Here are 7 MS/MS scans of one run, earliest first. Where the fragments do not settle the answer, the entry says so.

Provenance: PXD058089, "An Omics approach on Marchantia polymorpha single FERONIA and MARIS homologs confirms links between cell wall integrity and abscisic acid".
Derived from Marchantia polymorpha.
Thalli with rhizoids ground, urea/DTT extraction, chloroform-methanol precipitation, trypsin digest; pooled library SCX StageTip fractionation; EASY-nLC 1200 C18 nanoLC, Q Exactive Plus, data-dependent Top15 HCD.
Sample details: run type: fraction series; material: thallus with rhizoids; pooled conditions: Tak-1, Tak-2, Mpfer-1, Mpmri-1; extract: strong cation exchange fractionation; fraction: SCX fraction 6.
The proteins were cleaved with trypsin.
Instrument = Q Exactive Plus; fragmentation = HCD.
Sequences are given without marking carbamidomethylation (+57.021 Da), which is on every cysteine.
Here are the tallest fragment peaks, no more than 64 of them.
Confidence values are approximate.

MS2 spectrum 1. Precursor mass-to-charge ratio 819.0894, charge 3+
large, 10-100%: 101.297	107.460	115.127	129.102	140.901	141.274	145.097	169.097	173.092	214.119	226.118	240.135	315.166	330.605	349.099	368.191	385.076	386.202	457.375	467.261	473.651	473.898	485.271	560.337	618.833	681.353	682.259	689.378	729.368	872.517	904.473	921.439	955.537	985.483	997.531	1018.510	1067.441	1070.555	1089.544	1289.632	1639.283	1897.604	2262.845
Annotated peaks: {"y_1-18": 129.102, "a_2": 145.097, "internal PA": 169.097, "b_2": 173.092, "internal AAA": 214.119, "b_3-18": 226.118, "internal PAA": 240.135, "b_4": 315.166, "b_5-18": 368.191, "b_5": 386.202, "b_6-18": 467.261, "b_6": 485.271, "y_5": 560.337, "b_14^2+": 618.833, "y_6": 689.378, "y_15^2+": 729.368, "y_9": 904.473, "y_19^2+": 921.439, "y_20^2+": 985.483, "b_11": 997.531, "y_10": 1018.510, "y_22^2+": 1070.555, "y_11": 1089.544, "y_13": 1289.632}
Proposed peptide: ATAAAVKPSAEPAAEANGSAEGKVEK at M+1 (firm)

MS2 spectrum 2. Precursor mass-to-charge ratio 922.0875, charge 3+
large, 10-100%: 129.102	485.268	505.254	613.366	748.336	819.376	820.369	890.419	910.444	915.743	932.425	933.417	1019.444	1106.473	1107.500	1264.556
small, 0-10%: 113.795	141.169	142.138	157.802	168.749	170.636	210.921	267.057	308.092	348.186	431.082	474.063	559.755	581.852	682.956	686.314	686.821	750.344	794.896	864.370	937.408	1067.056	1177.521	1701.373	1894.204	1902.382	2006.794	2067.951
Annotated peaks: {"b_4": 485.268, "y_5": 505.254, "b_5": 613.366, "b_12^2+": 686.314, "b_12^2+ 13C": 686.821, "y_7": 748.336, "b_14^2+": 750.344, "y_8": 819.376, "b_16-18^2+": 820.369, "b_17-17^2+": 864.370, "y_9": 890.419, "precursor-18^3+": 915.743, "b_18^2+": 937.408, "y_10": 1019.444, "y_11": 1106.473, "y_12": 1177.521, "y_13": 1264.556}
Proposed peptide: KEQVKPETSNDDGASASEAADQGAAMR at M+1 (good)

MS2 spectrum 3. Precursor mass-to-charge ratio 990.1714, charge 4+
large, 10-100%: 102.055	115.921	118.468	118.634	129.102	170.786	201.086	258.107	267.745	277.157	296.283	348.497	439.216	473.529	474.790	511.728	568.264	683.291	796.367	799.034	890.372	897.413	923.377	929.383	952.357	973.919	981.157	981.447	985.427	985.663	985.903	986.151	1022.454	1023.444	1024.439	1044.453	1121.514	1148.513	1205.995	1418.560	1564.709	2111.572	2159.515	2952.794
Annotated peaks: {"immonium E": 102.055, "y_1-18": 129.102, "b_2": 201.086, "b_3": 258.107, "y_3": 439.216, "b_10^2+": 511.728, "y_4": 568.264, "y_5": 683.291, "y_6": 796.367, "b_24^3+": 890.372, "y_7": 897.413, "b_9": 923.377, "precursor-64^4+": 973.919, "precursor-17^4+": 985.663, "b_10": 1022.454, "y_8": 1044.453, "b_11": 1121.514, "b_21^2+": 1148.513, "y_23^2+": 1418.560}
Proposed peptide: AEGENHVDAVVTEDGEKKEEEEEDN[Deamidated]EM[Oxidation]TLDEYEK at M+1 (fair); AEGENHVDAVVTEDGEKKEEEEEDNEM[Oxidation]TLDEYEK at M+2 (speculative)

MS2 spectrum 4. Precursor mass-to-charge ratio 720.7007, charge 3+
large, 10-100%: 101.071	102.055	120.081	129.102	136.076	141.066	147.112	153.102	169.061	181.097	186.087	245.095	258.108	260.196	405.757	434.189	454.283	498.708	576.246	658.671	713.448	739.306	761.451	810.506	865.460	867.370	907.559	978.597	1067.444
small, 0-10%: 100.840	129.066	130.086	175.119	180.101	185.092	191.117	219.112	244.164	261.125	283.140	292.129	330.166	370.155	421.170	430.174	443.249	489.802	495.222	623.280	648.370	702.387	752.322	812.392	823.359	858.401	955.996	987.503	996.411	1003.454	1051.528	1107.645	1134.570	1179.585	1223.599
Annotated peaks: {"immonium Q": 101.071, "immonium E": 102.055, "immonium F": 120.081, "y_1-18": 129.102, "y_1-17": 130.086, "immonium Y": 136.076, "y_1": 147.112, "b_2-17": 169.061, "internal PS": 185.092, "b_2": 186.087, "internal PM[Oxidation]": 245.095, "internal QE": 258.108, "y_2": 260.196, "b_3": 283.140, "internal YQ": 292.129, "y_7^2+": 405.757, "internal YQE": 421.170, "b_4": 430.174, "y_8^2+": 454.283, "y_9^2+": 489.802, "internal PSFY": 495.222, "internal PM[Oxidation]PSF": 576.246, "internal PSFYQ": 623.280, "internal PPPKVE": 648.370, "y_17^3+": 658.671, "y_6": 713.448, "internal PM[Oxidation]PSFY": 739.306, "internal PSFYQE": 752.322, "y_7": 810.506, "y_15^2+": 865.460, "y_8": 907.559, "y_9": 978.597, "y_17^2+": 987.503, "y_10": 1107.645}
Proposed peptide: ANPM[Oxidation]PSFYQEAPPPKVEIK at M+1 (firm)

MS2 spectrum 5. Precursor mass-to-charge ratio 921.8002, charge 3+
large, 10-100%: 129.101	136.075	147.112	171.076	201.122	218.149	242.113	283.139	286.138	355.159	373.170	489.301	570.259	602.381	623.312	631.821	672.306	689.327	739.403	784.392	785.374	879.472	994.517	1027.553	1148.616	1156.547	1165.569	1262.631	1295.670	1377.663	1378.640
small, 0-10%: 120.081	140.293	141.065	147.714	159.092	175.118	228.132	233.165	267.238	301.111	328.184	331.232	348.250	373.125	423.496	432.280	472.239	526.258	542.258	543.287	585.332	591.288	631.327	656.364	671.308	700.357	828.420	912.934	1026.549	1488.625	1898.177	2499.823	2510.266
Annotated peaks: {"immonium F": 120.081, "y_1-18": 129.101, "immonium Y": 136.075, "y_1": 147.112, "b_2-18": 171.076, "y_2-17": 201.122, "y_2": 218.149, "b_3-18": 242.113, "internal PAN": 283.139, "internal LGD": 286.138, "internal LVD": 328.184, "y_3": 331.232, "internal LGDS": 373.170, "y_4": 432.280, "y_5": 489.301, "b_6": 542.258, "internal PANFI": 543.287, "y_6": 602.381, "y_12-17^2+": 623.312, "y_12^2+": 631.821, "b_7-18": 671.308, "b_7": 689.327, "b_8-18": 784.392, "b_8-17": 785.374, "y_9": 994.517, "b_12-18": 1156.547, "y_11": 1165.569, "y_12": 1262.631, "y_13": 1377.663}
Proposed peptide: TSAPANFILGDSLVDPGNN[Deamidated]NYIGTLAK (tentative); TSAPANFILGDSLVDPGNNN[Deamidated]YIGTLAK (speculative)

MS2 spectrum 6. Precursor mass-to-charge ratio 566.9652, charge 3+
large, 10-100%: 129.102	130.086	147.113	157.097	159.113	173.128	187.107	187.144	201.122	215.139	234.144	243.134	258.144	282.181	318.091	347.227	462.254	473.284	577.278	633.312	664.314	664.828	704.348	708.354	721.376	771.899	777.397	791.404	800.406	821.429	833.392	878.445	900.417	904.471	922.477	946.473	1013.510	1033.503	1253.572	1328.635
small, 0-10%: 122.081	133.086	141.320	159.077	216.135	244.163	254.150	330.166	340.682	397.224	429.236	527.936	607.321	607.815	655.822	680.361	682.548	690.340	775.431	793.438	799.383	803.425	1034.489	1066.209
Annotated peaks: {"a_2": 129.102, "y_1-17": 130.086, "y_1": 147.113, "b_2": 157.097, "internal GT": 159.077, "internal SL-28": 173.128, "internal TL-28": 187.144, "internal SL": 201.122, "internal TL": 215.139, "y_2-18": 216.135, "y_2": 234.144, "b_3": 258.144, "internal SDD": 318.091, "y_3": 347.227, "y_4": 462.254, "y_5": 577.278, "y_12-18^2+": 655.822, "y_6": 664.314, "y_12^2+": 664.828, "a_7": 680.361, "b_7-18": 690.340, "b_7": 708.354, "y_13^2+": 721.376, "y_14^2+": 771.899, "y_7": 777.397, "y_15-18^2+": 791.404, "a_8": 793.438, "y_15^2+": 800.406, "b_8-18": 803.425, "b_8": 821.429, "y_8": 878.445, "b_9-18": 904.471, "b_9": 922.477, "y_12": 1328.635}
Proposed peptide: VGTLDSLLTLSDDLSK with a sodium ion in place of a proton (+21.982 Da); the site is not settled (good)

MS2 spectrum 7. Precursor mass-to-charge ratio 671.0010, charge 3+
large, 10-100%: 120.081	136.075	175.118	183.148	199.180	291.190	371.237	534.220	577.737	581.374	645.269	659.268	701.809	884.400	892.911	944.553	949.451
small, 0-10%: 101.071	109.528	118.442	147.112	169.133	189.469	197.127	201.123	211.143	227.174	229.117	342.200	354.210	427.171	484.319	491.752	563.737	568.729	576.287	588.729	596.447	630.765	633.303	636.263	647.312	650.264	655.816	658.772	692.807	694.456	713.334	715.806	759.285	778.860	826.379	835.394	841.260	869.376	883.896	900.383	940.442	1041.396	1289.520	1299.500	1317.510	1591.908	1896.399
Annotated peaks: {"immonium Y": 136.075, "internal PV-28": 169.133, "y_1": 175.118, "internal IP-28": 183.148, "internal PV": 197.127, "a_2": 199.180, "internal LD-28": 201.123, "internal IP": 211.143, "b_2": 227.174, "internal LD": 229.117, "y_5^2+": 291.190, "b_3": 342.200, "y_3-17": 354.210, "y_3": 371.237, "y_4": 484.319, "y_5": 581.374, "y_16^3+": 633.303, "y_11-17^2+": 647.312, "y_11^2+": 655.816, "y_6": 694.456, "y_12^2+": 713.334, "y_13^2+": 778.860, "y_14-18^2+": 826.379, "y_14^2+": 835.394, "y_15-18^2+": 883.896, "y_15-17^2+": 884.400, "y_15^2+": 892.911, "y_16-18^2+": 940.442, "y_8": 944.553, "y_16^2+": 949.451, "b_11-18": 1299.500, "b_11": 1317.510}
Proposed peptide: ILDLMDNVDSYIPIPVR plus a calcium ion in place of two protons (+37.947 Da), site not determined (good)